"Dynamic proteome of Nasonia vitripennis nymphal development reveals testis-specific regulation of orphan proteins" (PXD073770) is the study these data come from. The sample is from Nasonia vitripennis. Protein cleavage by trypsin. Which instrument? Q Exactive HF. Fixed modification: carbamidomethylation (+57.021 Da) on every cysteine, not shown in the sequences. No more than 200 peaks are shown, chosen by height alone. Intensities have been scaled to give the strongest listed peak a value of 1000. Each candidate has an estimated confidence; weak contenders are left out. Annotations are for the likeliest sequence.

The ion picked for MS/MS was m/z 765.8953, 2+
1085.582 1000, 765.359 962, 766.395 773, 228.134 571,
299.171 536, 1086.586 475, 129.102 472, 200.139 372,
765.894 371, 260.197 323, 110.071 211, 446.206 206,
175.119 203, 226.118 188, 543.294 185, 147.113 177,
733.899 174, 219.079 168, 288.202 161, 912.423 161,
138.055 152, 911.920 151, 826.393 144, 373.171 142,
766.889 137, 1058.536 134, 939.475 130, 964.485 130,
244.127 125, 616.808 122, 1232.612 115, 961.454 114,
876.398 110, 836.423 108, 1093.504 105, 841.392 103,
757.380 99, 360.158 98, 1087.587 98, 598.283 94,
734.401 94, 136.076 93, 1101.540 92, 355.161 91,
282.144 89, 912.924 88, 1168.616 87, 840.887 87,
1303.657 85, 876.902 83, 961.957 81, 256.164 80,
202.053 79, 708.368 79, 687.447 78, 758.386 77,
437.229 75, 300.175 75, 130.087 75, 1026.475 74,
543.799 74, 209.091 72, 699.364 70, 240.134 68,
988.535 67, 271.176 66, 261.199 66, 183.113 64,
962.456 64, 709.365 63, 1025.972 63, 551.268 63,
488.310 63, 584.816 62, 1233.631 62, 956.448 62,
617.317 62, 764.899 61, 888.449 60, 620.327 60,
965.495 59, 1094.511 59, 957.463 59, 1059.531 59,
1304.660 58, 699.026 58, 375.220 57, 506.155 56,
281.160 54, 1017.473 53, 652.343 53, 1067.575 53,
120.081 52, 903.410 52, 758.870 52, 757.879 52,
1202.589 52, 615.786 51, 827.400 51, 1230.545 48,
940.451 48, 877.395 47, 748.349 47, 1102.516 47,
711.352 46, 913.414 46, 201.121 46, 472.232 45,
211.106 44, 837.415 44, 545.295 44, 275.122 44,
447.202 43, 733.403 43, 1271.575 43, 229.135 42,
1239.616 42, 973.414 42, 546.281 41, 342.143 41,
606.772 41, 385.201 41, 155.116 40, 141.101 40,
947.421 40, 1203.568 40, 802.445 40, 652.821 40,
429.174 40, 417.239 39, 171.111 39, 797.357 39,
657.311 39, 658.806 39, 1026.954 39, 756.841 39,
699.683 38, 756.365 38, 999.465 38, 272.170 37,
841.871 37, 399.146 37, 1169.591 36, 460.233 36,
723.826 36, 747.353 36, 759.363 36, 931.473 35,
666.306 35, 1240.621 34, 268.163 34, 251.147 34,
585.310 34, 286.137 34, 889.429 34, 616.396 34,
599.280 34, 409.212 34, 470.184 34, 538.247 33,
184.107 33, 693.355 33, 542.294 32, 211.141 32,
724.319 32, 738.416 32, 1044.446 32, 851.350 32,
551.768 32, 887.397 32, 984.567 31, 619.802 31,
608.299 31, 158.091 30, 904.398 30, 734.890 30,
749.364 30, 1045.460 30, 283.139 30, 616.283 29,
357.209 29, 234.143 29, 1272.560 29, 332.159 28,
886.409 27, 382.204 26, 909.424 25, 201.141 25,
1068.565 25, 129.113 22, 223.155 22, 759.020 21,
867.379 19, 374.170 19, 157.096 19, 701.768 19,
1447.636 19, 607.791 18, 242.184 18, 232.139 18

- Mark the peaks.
  147.113 = y1 +K, 260.197 = y2 +L, 375.220 = y3 +D, 488.310 = y4 +L, 616.396 = y5 +K, 687.447 = y6 +A, 988.535 = y9 +GED, 1085.582 = y10 +P, 543.294 = y10 2+, 1232.612 = y11 +M(ox), 616.808 = y11 2+, 1303.657 = y12 +A, 652.343 = y12 2+, 228.134 = b2 +NL, 299.171 = b3 +A, 446.206 = b4 +M(ox), 1271.575 = b12, 129.102 = y1-H2O, 130.087 = y1-NH3, 242.184 = y2-H2O, 357.209 = y3-H2O, 1067.575 = y10-H2O, 1068.565 = y10-NH3, 1168.616 = y11-CH4SO, 584.816 = y11-CH4SO 2+, 608.299 = y11-NH3 2+, 620.327 = y12-CH4SO 2+, 211.106 = b2-NH3, 281.160 = b3-H2O, 282.144 = b3-NH3, 429.174 = b4-NH3, 200.139 = a2, 271.176 = a3, 733.899 = p-CH4SO 2+, 757.380 = p-NH3 2+, 765.894 = p 2+, 219.079 = int(AM(ox)), 470.184 = int(PGEDA), 598.283 = int(PGEDAK), 201.141 = a2 isotope, 229.135 = b2 isotope, 261.199 = y2 isotope, 300.175 = b3 isotope, 543.799 = y10 2+ isotope, 734.401 = p-CH4SO 2+ isotope, 757.879 = p-NH3 2+ isotope, 758.386 = p-NH3 2+ 2nd isotope, 1086.586 = y10 isotope, 1087.587 = y10 2nd isotope, 1304.660 = y12 isotope

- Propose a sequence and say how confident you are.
  NLAM(ox)PGEDAKLDLK
Confidence: 0.99
Runners-up: nothing close
Likely also present: DKEVAASFDETHQQYQELR, charge 3, m/z 765.36; its peaks: 175.119 = y1, 244.127 = b2, 288.202 = y2, 373.171 = b3, 708.368 = y5, 836.423 = y6, 964.485 = y7, 1101.540 = y8, 1202.589 = y9